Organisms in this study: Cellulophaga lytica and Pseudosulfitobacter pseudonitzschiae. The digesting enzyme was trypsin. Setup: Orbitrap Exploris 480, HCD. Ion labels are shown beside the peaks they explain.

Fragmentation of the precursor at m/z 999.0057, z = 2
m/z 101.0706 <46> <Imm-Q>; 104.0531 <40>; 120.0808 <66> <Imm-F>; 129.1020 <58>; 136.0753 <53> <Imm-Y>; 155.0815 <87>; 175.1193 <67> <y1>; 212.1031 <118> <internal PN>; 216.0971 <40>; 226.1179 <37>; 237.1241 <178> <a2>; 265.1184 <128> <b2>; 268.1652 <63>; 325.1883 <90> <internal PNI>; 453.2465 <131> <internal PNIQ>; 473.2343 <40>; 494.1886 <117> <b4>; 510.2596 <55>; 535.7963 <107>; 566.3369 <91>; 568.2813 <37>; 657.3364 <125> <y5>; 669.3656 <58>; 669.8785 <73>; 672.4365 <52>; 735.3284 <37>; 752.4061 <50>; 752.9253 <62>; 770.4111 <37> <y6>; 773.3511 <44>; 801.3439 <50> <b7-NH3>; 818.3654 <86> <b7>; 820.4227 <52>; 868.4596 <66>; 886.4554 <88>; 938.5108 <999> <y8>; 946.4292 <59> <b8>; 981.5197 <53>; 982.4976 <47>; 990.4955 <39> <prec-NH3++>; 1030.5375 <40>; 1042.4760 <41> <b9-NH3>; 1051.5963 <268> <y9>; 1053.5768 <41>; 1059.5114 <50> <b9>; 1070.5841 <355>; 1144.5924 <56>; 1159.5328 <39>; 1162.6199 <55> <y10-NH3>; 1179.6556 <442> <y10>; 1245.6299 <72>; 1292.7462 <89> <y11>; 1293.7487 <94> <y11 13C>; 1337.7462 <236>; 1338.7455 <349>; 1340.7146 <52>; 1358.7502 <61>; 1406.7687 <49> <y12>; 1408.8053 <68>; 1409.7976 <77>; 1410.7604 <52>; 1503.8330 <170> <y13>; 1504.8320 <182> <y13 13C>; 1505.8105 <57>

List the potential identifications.
1) TYNDPNIQIPAIFTAYR, probable, 90%

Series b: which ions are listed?
b2, b4, b7, b8 and b9.